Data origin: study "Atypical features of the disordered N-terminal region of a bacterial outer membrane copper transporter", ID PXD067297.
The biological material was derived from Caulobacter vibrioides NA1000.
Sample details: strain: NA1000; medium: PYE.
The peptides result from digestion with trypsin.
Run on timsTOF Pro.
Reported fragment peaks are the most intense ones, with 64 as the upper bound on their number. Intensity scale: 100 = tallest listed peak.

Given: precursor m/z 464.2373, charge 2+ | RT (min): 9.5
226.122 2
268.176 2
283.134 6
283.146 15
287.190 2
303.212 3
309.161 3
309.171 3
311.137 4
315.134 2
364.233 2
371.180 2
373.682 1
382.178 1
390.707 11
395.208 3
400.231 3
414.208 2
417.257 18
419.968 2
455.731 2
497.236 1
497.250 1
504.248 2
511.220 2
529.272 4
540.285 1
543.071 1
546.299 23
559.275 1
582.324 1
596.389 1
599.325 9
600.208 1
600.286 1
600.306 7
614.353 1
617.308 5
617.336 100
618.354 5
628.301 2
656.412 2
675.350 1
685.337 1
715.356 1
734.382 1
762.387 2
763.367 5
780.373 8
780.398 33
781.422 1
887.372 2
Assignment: FYAENKR (confidence 99%)
PTMs: none | Chemical formula: C42H62N12O12 | Calculated monoisotopic mass: 926.4610 Da | Precursor error: -1.0 ppm | Explained intensity: 78% | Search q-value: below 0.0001 | From protein: Nucleoside-diphosphate-sugar epimerase (CCNA_01108, A0A0H3C7B7) | Location: 249-255 | Precursor neutral mass: 926.460 Da
Annotated peaks: a2 at 283.146, y2 at 303.212, y5++ at 309.171, b2 at 311.137, b3 at 382.178, y6++ at 390.707, y3-NH3 at 400.231, y3 at 417.257, precursor-NH3++ at 455.731, b4 at 511.220, y4-NH3 at 529.272, y4 at 546.299, y5-H2O at 599.325, y5-NH3 at 600.306, y5 at 617.336, y6-H2O at 762.387, y6-NH3 at 763.367, y6 at 780.398